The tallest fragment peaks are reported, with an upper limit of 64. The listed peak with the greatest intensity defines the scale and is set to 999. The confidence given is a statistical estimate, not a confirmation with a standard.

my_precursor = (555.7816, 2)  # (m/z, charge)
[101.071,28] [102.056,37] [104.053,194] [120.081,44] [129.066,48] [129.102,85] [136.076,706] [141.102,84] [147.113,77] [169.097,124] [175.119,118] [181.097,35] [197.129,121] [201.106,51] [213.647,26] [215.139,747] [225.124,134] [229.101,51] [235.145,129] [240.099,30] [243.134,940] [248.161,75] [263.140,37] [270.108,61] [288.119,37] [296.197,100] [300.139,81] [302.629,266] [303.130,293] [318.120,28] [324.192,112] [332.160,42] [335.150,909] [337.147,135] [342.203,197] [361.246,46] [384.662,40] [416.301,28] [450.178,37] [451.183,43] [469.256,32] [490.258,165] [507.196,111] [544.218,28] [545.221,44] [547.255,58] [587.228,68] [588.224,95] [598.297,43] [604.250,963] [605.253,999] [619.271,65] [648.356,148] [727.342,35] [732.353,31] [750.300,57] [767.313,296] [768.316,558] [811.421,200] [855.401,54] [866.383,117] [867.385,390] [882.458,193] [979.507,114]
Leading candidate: MPAYTGEITK
How sure: probable, 90%
Theoretical neutral mass: 1109.5427 Da | Matched intensity: 20% | Bonds covered: 7 of 9 | Source protein: Calponin-homology (CH) domain-containing protein (DPMN_010357, A0A9D4S1G5) | Peptide ends: one end was not made by the enzyme | Residues whose order the peaks leave open: T5-E7
Peak labels: immonium E at 102.056, immonium M at 104.053, y(1)-H2O at 129.102, immonium Y at 136.076, y(1) at 147.113, a(2) at 201.106, b(2) at 229.101, y(2) at 248.161, b(3) at 300.139, y(3) at 361.246, y(9)^2+ at 490.258, y(6) at 648.356, y(7) at 811.421, y(8) at 882.458, y(9) at 979.507

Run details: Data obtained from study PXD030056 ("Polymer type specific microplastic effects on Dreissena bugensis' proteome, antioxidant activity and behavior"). Taxonomy: Dreissena rostriformis bugensis. Sample conditions: material: digestive gland. The protease here was trypsin. Mass spectrometer: Q Exactive HF-X.